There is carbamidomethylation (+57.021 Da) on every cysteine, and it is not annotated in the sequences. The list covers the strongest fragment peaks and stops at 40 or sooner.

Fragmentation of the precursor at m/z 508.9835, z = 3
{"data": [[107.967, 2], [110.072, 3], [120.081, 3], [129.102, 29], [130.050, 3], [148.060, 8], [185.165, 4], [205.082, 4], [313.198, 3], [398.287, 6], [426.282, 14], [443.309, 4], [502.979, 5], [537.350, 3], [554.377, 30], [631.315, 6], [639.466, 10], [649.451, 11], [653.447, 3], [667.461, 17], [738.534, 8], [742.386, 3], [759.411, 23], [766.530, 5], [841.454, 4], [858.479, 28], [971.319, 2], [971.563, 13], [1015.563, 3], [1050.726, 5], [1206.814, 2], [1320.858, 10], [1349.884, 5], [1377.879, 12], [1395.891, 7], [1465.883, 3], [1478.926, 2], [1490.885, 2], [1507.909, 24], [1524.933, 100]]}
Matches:
1. RGVLKIVKRVGNGE, high, 99%
PTMs: none; Chemical formula: C66H121N23O18; Calculated monoisotopic mass: 1523.9260 Da; Precursor mass error: +1.8 ppm; Backbone bonds with an ion: 10 of 13; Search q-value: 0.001; From protein: Peptidyl-prolyl cis-trans isomerase FKBP5 (FKBP5, Q13451); Residues: 31-44; Species: Homo sapiens; Precursor neutral mass: 1523.929 Da; Termini: one end was not made by the enzyme; Order not fixed by the main ion series: R1-V3, V10-G11
Fragment ions:
  130.050 y1-H2O
  148.060 y1
  205.082 y2
  313.198 b3
  398.287 a4
  426.282 b4
  502.979 p-H2O+++
  537.350 b5-NH3
  554.377 b5
  631.315 y6
  639.466 a6
  649.451 b6-H2O
  667.461 b6
  738.534 a7
  742.386 y7-NH3
  759.411 y7
  766.530 b7
  841.454 y8-NH3
  858.479 y8
  971.563 y9
  1050.726 b9
  1206.814 b11
  1320.858 b12
  1349.884 a13
  1377.879 b13
  1524.933 p

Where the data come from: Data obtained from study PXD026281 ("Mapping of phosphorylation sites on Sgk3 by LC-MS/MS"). The sample comes from Homo sapiens. Conditions of this sample: strain: HEK 293T cells (expression host); material: purified recombinant Sgk3 protein; extract: GluC digest. The proteins had been digested by Glu-C. These spectra were measured on Q Exactive. The software merged each recognised isotope cluster into one peak at charge 1.